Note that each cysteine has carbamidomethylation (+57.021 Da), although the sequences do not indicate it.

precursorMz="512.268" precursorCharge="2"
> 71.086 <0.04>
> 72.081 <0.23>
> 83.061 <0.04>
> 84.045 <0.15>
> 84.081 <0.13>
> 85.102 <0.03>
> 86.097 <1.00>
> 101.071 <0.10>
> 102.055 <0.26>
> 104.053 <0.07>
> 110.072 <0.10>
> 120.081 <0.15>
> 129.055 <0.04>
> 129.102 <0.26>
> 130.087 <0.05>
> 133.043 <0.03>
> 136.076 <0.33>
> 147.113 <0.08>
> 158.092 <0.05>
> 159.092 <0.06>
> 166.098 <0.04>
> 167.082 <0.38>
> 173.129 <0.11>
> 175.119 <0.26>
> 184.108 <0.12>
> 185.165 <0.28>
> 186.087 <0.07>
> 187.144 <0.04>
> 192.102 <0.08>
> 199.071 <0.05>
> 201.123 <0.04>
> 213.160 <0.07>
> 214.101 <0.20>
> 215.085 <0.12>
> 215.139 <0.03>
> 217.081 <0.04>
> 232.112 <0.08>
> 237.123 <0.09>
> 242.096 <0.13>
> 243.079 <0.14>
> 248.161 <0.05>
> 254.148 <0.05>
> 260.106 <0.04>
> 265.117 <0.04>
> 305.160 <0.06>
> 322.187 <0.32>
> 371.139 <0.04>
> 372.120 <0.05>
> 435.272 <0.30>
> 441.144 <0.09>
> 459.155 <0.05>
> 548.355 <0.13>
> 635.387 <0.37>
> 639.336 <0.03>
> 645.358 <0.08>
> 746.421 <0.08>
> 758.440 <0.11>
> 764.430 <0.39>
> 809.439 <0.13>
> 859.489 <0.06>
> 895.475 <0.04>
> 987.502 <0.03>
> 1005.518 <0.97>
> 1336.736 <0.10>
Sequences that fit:
1. QMESLIFR: very strong, 99%
PTMs: none
Formula: C45H74N12O13S
Calculated monoisotopic mass: 1022.5219 Da
Matched intensity: 49%
Bond coverage: 7 of 7
Explained peaks: 175.119 y(1) +R | 322.187 y(2) +F | 435.272 y(3) +I | 548.355 y(4) +L | 635.387 y(5) +S | 764.430 y(6) +E | 895.475 y(7) +M | 260.106 b(2) +QM | 158.092 y(1)-NH3 | 305.160 y(2)-NH3 | 746.421 y(6)-H2O | 242.096 b(2)-H2O | 243.079 b(2)-NH3 | 371.139 b(3)-H2O | 372.120 b(3)-NH3 | 459.155 b(4)-NH3 | 101.071 a(1) | 232.112 a(2) | 173.129 int SL-CO | 199.071 int ES-H2O | 201.123 int SL | 217.081 int ES | 84.045 imm(E-H2O) | 86.097 imm(L/I) | 102.055 imm(E) | 104.053 imm(M) | 120.081 imm(F)

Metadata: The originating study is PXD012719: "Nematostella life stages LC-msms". Organism(s): Nematostella vectensis. For digestion, trypsin was used. The spectra were recorded on Q Exactive. Charge deconvolution was applied to those fragments whose charge was readable.